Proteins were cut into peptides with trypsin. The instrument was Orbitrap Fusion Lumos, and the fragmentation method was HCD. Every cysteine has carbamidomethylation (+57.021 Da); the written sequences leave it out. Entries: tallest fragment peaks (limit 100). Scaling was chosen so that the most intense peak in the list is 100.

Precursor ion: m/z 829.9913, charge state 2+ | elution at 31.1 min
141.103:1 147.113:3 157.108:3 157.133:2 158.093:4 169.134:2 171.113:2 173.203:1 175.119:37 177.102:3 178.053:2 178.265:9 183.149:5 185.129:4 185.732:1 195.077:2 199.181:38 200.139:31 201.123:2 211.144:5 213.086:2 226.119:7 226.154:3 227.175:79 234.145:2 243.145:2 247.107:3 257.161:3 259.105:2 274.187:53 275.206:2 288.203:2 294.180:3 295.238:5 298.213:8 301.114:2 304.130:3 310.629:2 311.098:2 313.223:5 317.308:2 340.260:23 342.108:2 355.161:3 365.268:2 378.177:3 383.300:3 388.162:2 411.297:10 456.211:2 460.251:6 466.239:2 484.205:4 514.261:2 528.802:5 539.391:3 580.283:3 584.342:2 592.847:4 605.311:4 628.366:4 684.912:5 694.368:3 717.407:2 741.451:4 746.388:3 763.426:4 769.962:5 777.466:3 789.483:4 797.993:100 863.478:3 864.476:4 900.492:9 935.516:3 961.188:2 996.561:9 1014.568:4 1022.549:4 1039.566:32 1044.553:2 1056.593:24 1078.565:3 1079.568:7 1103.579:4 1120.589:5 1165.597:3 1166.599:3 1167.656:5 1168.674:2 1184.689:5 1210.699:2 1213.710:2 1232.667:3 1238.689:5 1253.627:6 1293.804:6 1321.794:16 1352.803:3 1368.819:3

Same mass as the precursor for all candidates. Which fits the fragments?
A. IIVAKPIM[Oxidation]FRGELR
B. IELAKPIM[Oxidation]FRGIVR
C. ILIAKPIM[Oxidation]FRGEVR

C; ILIAKPIM[Oxidation]FRGEVR. Looking at matched b and y ions, we get 3 for A, 2 for B and 9 for C.

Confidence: confident
Assignments:
mz,ion
157.108,y1-H2O
158.093,y1-NH3
175.119,y1
199.181,a2
227.175,b2
257.161,y2-NH3
274.187,y2
298.213,int LIA
313.223,int IAK
340.260,b3
383.300,a4
411.297,b4
460.251,y4
539.391,b5
746.388,y6-NH3
763.426,y6
797.993,precursor-CH4SO++
1056.593,y9-CH4SO
1120.589,y9
1184.689,y10-CH4SO
1321.794,b12-CH4SO
1368.819,y12-CH4SO